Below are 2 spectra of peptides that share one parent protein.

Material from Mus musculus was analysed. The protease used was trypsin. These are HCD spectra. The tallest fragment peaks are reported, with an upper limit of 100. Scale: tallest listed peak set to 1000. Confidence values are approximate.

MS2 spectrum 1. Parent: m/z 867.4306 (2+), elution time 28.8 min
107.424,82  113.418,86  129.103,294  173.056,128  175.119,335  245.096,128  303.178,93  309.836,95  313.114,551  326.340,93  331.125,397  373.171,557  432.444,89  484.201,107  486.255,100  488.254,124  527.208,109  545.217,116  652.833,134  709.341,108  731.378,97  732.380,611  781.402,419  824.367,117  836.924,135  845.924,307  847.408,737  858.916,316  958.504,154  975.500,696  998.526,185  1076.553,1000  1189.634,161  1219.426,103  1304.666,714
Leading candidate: [Carbamyl]-ETGVDLTKDNMALQR 90%
Fragment assignments: b1 173.056, y1 175.119, y2 303.178, b3-H2O 313.114, b3 331.125, int(TGVD) 373.171, y8(2+) 488.254, b5-H2O 527.208, b5 545.217, y11(2+) 652.833, y6 732.380, y14(2+) 781.402, y7 847.408, prec-NH3(2+) 858.916, y8 975.500, y9 1076.553, y10 1189.634, y11 1304.666

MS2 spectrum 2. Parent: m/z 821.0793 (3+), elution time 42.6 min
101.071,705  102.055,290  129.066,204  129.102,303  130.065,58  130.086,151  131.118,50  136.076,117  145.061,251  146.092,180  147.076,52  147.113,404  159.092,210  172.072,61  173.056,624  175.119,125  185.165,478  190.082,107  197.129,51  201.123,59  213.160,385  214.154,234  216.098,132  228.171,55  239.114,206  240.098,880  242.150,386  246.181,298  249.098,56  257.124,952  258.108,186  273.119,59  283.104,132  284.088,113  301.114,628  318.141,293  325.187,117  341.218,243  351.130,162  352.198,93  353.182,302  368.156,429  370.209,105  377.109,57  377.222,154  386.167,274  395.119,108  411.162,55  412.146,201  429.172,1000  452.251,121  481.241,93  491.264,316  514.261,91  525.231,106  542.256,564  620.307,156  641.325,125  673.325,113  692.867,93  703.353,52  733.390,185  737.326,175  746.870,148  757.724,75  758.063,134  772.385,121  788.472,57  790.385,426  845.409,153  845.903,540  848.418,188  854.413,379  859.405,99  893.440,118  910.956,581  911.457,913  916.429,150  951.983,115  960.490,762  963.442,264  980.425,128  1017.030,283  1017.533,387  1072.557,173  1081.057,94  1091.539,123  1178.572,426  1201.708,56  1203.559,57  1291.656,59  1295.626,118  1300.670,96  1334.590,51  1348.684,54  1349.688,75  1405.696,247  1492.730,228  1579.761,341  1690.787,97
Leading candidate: [Carbamyl]-EQQIVIQSSGGLSKDDIENMVK 90%
Fragment assignments: imm(Q) 101.071, imm(E) 102.055, y1-H2O 129.102, y1-NH3 130.086, a1 145.061, y1 147.113, b1 173.056, int(IV-CO) 185.165, int(LS) 201.123, int(IV) 213.160, int(QI-CO) 214.154, int(QS) 216.098, y2-H2O 228.171, int(QI) 242.150, y2 246.181, int(QQ) 257.124, a2 273.119, b2-H2O 283.104, b2-NH3 284.088, b2 301.114, int(QIV) 341.218, int(QQI) 370.209, y3 377.222, b3-H2O 411.162, b3-NH3 412.146, b3 429.172, y4 491.264, a4 514.261, b4-NH3 525.231, b4 542.256, y5 620.307, b5 641.325, y13(2+) 703.353, y6 733.390, y14(2+) 746.870, y15(2+) 790.385, y16-H2O(2+) 845.409, y16-NH3(2+) 845.903, y7 848.418, y16(2+) 854.413, y17(2+) 910.956, y17(2+) iso1 911.457, y18-NH3(2+) 951.983, y18(2+) 960.490, y8 963.442, y19(2+) 1017.030, y19(2+) iso1 1017.533, y20-NH3(2+) 1072.557, y20(2+) 1081.057, y9 1091.539, y10 1178.572, y11 1291.656, y12 1348.684, y12 iso1 1349.688, y13 1405.696, y14 1492.730, y15 1579.761, y16-NH3 1690.787

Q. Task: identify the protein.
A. Stress-70 protein, mitochondrial (Hspa9, P38647).

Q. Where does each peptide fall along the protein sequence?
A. ETGVDLTKDNMALQR (293-307), EQQIVIQSSGGLSKDDIENMVK (542-563).

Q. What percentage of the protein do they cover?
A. They cover 37 of 679 residues (5%).